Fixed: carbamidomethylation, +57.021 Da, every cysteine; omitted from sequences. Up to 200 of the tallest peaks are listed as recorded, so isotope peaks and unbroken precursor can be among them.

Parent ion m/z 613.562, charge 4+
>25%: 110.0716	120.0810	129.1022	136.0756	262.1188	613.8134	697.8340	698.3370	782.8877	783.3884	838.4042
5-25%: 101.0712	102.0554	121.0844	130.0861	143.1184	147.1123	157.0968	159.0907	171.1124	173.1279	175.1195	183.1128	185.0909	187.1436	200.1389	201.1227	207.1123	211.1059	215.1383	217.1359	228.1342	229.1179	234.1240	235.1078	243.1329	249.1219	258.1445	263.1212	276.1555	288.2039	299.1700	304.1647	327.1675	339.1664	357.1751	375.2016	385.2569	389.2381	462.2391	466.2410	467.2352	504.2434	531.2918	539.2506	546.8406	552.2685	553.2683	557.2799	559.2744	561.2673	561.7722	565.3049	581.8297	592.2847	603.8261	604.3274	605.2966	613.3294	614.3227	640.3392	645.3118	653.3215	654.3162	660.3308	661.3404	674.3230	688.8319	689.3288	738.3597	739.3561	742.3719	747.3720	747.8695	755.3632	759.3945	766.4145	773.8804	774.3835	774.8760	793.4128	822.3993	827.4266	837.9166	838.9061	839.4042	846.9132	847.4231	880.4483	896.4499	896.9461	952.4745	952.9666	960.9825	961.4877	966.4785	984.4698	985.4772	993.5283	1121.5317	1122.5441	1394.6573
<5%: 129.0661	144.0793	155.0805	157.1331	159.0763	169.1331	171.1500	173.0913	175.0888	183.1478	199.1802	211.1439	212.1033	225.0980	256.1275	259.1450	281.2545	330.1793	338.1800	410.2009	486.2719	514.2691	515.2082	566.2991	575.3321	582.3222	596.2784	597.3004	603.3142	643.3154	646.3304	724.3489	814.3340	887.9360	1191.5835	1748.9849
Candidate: GVFNIEVQAVSSVHTQDNHLEK [very strong]
Formula: C106H167N31O36; Monoisotopic mass: 2450.2190 Da; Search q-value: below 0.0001; From protein: Dedicator of cytokinesis protein 8 (Dock8, Q8C147); Species: Mus musculus; Residues the ladder does not order: G1-V2, N4-I5, S12-V13, T15-Q16, N18-H19
Assignments:
101.0712 Q immonium
102.0554 E immonium
110.0716 H immonium
120.0810 F immonium
121.0844 F immonium 13C
129.1022 a2
130.0861 y1-NH3
143.1184 internal-AV-CO
147.1123 y1
157.0968 b2
171.1124 internal-AV
200.1389 internal-NI-CO
201.1227 internal-EV-CO
211.1059 internal-EV-H2O
215.1383 internal-IE-CO
228.1342 internal-NI
229.1179 internal-EV
234.1240 internal-FN-CO
243.1329 internal-IE
258.1445 y2-H2O
259.1450 y2-H2O 13C
262.1188 internal-FN
263.1212 internal-FN 13C
276.1555 y2
299.1700 internal-VQA
304.1647 b3
338.1800 internal-VHT
339.1664 internal-NIE-H2O
357.1751 internal-NIE
375.2016 internal-FNI
389.2381 y3
466.2410 internal-VHTQ
504.2434 internal-FNIE
514.2691 b5-NH3
531.2918 b5
552.2685 y9-H2O++
561.2673 y9++
561.7722 y9++ 13C
640.3392 y5
643.3154 b6-NH3
645.3118 y11-H2O++
654.3162 y11++
660.3308 b6
661.3404 b6 13C
688.8319 y12-H2O++
689.3288 y12-H2O++ 13C
697.8340 y12++
698.3370 y12++ 13C
738.3597 y13-H2O++
742.3719 b7-NH3
747.3720 y13++
747.8695 y13++ 13C
755.3632 y6
759.3945 b7
773.8804 y14-H2O++
774.3835 y14-H2O++ 13C
782.8877 y14++
783.3884 y14++ 13C
837.9166 y15-H2O++
838.4042 y15-NH3++
838.9061 y15-NH3++ 13C
839.4042 y15-NH3++ 13C2
846.9132 y15++
887.9360 y16-NH3++
896.4499 y16++
896.9461 y16++ 13C
960.9825 y17++
961.4877 y17++ 13C
984.4698 y8
985.4772 y8 13C
1121.5317 y9
1122.5441 y9 13C
1394.6573 y12

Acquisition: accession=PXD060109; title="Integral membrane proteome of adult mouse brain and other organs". Derived from Mus musculus. Experimental condition: genotype: wild type; material: spleen; extract: integral membrane fraction (carbonate-extracted); time: adult. For digestion, trypsin was used.